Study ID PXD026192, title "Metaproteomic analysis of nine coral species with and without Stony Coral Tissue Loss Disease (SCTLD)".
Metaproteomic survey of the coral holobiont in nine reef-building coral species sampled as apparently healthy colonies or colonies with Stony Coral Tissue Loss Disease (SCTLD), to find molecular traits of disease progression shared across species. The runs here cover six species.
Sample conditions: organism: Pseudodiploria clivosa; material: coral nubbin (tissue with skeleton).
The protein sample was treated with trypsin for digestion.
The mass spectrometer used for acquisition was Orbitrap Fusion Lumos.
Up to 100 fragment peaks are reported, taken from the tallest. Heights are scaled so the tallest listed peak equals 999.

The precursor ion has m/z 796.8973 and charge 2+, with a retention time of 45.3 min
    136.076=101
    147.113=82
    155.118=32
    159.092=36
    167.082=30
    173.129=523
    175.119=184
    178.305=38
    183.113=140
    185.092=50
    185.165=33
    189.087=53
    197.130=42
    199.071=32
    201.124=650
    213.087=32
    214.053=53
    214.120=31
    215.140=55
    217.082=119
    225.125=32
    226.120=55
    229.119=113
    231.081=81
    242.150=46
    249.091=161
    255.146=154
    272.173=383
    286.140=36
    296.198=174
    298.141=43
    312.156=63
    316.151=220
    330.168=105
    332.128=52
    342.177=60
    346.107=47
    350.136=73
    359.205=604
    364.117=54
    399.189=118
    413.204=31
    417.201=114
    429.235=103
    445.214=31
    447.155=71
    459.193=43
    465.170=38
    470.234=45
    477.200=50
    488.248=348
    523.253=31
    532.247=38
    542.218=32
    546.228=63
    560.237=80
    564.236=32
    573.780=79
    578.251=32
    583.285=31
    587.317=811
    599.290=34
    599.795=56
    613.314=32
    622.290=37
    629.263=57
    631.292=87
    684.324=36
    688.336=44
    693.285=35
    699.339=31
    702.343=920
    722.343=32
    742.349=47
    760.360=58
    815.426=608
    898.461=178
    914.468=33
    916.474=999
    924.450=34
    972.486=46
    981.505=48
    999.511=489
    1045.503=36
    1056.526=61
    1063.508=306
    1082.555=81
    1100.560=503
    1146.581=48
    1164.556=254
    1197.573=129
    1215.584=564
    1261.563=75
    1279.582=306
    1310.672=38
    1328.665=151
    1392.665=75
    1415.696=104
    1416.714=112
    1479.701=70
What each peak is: {"int. SP-18": 167.082, "a(2)": 173.129, "y(1)": 175.119, "b(2)-18": 183.113, "int. SP": 185.092, "int. N[Deamidated]T-28": 189.087, "int. TL-18": 197.130, "int. N[Deamidated]T-18": 199.071, "b(2)": 201.124, "int. TL": 215.140, "int. N[Deamidated]T": 217.082, "int. LN[Deamidated]": 229.119, "int. TM[Oxidation]-18": 231.081, "int. TM[Oxidation]": 249.091, "y(2)-17": 255.146, "y(2)": 272.173, "b(3)-18": 296.198, "int. SLN[Deamidated]-18": 298.141, "int. LN[Deamidated]T-18": 312.156, "int. SLN[Deamidated]": 316.151, "int. LN[Deamidated]T": 330.168, "int. TM[Oxidation]T-18": 332.128, "y(3)-17": 342.177, "int. N[Deamidated]TM[Oxidation]-18": 346.107, "int. TM[Oxidation]T": 350.136, "y(3)": 359.205, "int. N[Deamidated]TM[Oxidation]": 364.117, "int. VESP": 413.204, "int. SLN[Deamidated]T": 417.201, "b(4)": 429.235, "y(4)-18": 470.234, "int. LN[Deamidated]TM[Oxidation]": 477.200, "y(4)": 488.248, "y(9)-18(2+)": 523.253, "y(10)-18(2+)": 573.780, "y(5)": 587.317, "y(11)-18(2+)": 631.292, "y(6)": 702.343, "b(7)-18": 760.360, "y(7)": 815.426, "y(8)-18": 898.461, "y(8)": 916.474, "y(9)-64": 999.511, "y(9)-18": 1045.503, "y(9)": 1063.508, "y(10)-64": 1100.560, "y(10)": 1164.556, "y(11)-64": 1215.584, "y(11)-18": 1261.563, "y(11)": 1279.582, "y(12)-64": 1328.665, "y(12)": 1392.665, "y(13)-64": 1415.696, "y(13)": 1479.701}
Suggested sequence: ISLN[Deamidated]TM[Oxidation]TLN[Deamidated]VESPR 99%
Elemental formula: C66H113N17O26S; Monoisotopic mass: 1591.7763 Da; Cleavages seen: 13 of 13; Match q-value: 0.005